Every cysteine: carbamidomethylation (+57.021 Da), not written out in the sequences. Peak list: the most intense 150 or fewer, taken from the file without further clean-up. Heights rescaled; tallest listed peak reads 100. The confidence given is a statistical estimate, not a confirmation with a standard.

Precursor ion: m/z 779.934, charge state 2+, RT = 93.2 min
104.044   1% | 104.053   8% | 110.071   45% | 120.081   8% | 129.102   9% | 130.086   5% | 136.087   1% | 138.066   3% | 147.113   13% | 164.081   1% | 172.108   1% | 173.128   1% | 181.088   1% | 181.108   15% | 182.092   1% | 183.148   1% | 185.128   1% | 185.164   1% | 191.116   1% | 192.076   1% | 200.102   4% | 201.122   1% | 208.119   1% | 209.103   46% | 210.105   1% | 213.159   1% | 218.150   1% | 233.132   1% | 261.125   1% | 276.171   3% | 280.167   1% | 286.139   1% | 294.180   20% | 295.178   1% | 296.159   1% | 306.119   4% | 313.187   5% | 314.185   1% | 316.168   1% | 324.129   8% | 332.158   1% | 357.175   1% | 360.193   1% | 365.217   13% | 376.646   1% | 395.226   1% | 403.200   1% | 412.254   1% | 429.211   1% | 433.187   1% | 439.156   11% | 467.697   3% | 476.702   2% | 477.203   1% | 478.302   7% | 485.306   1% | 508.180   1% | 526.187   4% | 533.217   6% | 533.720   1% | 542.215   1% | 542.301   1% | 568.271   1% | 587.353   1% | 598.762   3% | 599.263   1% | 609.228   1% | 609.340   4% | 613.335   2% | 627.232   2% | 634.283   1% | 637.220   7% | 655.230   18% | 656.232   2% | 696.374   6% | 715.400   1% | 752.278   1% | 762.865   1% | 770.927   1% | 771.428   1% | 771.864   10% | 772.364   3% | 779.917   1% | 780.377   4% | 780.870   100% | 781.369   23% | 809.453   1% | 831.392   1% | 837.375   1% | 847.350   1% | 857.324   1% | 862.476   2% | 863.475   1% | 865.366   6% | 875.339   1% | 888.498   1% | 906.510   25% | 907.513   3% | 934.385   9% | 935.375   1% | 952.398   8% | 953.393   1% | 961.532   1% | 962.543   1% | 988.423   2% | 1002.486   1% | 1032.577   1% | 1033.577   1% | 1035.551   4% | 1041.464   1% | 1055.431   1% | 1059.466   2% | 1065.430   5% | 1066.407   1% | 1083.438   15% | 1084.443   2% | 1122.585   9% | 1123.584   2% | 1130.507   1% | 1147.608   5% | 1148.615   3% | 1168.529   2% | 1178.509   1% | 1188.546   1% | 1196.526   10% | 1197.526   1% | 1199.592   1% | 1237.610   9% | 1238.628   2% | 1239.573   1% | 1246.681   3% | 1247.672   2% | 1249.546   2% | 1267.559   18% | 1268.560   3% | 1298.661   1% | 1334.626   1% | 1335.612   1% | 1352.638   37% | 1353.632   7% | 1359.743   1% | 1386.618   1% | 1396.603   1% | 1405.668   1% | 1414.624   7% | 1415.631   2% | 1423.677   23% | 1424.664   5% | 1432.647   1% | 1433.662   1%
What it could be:
- QAIVDAVFQGAAAVAK (prob. 90%)
Modified residues: none | Formula: C70H115N19O21 | Theoretical neutral mass: 1557.8515 Da | Intensity explained: 10% | Cleavages seen: 8 of 15 | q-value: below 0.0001 | Observed mass: 1557.853 Da
Assigned peaks:
147.11,y1
218.15,y2
587.35,y7
862.48,y9
1032.58,y11
1147.61,y12
1246.68,y13
200.10,b2
313.19,b3
412.25,b4
129.10,y1-H2O
130.09,y1-NH3
201.12,y2-NH3
182.09,b2-H2O
295.18,b3-H2O
296.16,b3-NH3
395.23,b4-NH3
172.11,a2
770.93,p-H2O²⁺
120.08,F immonium
771.43,p-H2O²⁺ isotope
863.48,y9 isotope
1033.58,y11 isotope
1148.62,y12 isotope
Probably co-isolated: HADDSEPLSMLAFK (2+), giving b2 209.10, y2 294.18, b3 324.13, y3 365.22, b4 439.16, y4 478.30, b5 526.19, y5 609.34, b6 655.23, y6 696.37, b7 752.28, y7 809.45, b8 865.37, y8 906.51, b9 952.40, y9 1035.55, b10 1083.44, y10 1122.59, b11 1196.53, y11 1237.61, b12 1267.56, y12 1352.64, b13 1414.62, y13 1423.68

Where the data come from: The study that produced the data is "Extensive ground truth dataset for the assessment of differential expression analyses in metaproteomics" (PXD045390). The digest was prepared with trypsin. How were the spectra acquired? On Orbitrap Exploris 480, using HCD.